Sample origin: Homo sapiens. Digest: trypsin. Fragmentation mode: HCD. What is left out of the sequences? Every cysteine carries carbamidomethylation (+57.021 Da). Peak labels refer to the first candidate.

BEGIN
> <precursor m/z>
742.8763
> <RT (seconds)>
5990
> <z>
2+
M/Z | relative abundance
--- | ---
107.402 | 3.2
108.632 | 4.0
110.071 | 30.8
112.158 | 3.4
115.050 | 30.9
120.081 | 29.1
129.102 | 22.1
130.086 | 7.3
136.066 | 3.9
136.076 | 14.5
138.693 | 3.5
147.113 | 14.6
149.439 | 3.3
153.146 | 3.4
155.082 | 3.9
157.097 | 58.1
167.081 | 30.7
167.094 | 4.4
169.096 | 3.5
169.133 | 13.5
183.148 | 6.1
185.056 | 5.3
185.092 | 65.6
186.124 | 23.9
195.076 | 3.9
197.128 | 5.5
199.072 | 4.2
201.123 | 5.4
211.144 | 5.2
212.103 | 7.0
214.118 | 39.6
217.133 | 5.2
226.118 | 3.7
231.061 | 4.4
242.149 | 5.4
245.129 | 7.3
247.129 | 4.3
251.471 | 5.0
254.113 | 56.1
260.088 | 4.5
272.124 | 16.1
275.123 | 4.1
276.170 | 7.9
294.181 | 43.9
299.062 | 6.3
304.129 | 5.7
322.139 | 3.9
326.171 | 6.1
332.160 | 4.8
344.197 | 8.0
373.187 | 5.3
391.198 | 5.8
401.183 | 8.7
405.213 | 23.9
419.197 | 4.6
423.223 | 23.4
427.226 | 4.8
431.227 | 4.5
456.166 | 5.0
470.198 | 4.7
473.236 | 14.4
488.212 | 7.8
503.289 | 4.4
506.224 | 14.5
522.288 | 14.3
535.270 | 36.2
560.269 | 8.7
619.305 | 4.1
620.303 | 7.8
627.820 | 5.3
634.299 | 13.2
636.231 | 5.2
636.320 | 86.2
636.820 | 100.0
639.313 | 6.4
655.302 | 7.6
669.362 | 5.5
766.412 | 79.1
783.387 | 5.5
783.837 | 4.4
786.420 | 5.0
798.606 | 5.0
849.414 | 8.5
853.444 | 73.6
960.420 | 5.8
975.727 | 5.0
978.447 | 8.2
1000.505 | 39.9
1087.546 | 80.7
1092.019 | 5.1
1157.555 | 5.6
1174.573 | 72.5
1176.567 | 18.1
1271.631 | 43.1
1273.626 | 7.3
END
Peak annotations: 147.11 = y1; 294.18 = y2; 423.22 = y3; 522.29 = y4; 669.36 = y5; 766.41 = y6; 853.44 = y7; 427.23 = y7++; 1000.51 = y8; 1087.55 = y9; 1174.57 = y10; 1271.63 = y11; 636.32 = y11++; 115.05 = b1; 214.12 = b2; 129.10 = y1-H2O; 130.09 = y1-NH3; 276.17 = y2-H2O; 405.21 = y3-H2O; 535.27 = y9-H2O++; 1157.56 = y10-NH3; 186.12 = a2; 157.10 = int. PS-CO; 167.08 = int. PS-H2O; 169.13 = int. VP-CO; 185.09 = int. PS; 197.13 = int. VP; 217.13 = int. PF-CO; 245.13 = int. PF; 254.11 = int. PSS-H2O; 272.12 = int. PSS; 304.13 = int. SSF-H2O; 322.14 = int. SSF; 332.16 = int. FSP; 344.20 = int. PFV; 431.23 = int. SPFV; 473.24 = int. PFVE; 506.22 = int. PSSFS; 620.30 = int. PFVEF; 120.08 = Imm-F; 636.82 = y11++ isotope
Best candidate: [Carbamyl]-AVPSSFSPFVEFK, almost certain
Theoretical neutral mass: 1483.7347 Da; Error: +2.2 ppm; Matched intensity: 78%; Bonds covered: 12 of 12; From protein: Nuclear factor related to kappa-B-binding protein (NFRKB, Q6P4R8); Stretches of unproven order: none